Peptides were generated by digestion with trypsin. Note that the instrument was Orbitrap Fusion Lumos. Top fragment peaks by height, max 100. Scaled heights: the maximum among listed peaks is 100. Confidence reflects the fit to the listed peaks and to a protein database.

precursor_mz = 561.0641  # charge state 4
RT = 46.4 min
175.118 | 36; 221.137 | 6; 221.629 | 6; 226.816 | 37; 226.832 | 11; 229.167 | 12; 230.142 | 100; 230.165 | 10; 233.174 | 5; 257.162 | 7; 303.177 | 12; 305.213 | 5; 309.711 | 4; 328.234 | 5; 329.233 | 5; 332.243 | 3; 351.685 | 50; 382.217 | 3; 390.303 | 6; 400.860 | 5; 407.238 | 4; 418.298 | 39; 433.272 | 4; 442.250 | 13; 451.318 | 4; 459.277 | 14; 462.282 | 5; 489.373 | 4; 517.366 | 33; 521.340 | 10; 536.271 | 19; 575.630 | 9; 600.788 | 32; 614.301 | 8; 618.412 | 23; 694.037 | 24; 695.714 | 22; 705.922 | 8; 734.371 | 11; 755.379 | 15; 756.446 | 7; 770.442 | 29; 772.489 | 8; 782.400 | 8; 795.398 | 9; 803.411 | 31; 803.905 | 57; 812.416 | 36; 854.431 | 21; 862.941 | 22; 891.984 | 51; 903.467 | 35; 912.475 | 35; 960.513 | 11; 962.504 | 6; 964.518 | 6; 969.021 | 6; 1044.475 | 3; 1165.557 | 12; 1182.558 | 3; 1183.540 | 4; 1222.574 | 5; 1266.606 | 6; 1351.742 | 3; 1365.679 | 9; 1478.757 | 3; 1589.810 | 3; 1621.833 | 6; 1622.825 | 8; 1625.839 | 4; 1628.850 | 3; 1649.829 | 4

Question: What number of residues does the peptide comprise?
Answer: The peptide has 18 residues.

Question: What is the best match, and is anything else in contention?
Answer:
#1 [+304.2071]-LVTPGIRPQGSEAGDQRR (99%)

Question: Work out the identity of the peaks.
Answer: 175.118 = y1 | 459.277 = y3 | 230.142 = y3^2 | 351.685 = y6^2 | 600.788 = y11^2 | 400.860 = y11^3 | 812.416 = y15^2 | 862.941 = y16^2 | 575.630 = y16^3 | 912.475 = y17^2 | 418.298 = b1 | 517.366 = b2 | 618.412 = b3 | 772.489 = b5 | 521.340 = b7^2 | 705.922 = b11^2 | 770.442 = b12^2 | 891.984 = b15^2 | 442.250 = y3-17 | 221.629 = y3-17^2 | 614.301 = y5-17 | 1182.558 = y11-18 | 1183.540 = y11-17 | 755.379 = y14-17^2 | 803.411 = y15-18^2 | 803.905 = y15-17^2 | 854.431 = y16-17^2 | 903.467 = y17-18^2 | 390.303 = a1 | 489.373 = a2 | 382.217 = int RPQ | 305.213 = whole tag

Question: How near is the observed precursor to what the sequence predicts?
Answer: The calculated value is m/z 561.0650, and the resulting error is -1.7 ppm.

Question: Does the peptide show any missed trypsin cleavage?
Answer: 1 missed, following R17.

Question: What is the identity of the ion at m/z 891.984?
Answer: The ion observed at m/z 891.984 is b15^2. It represents the first 15 residues (LVTPGIRPQGSEAGD), charge 2+.

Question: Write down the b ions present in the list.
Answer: b1, b2, b3, b5, b7, b11, b12 and b15.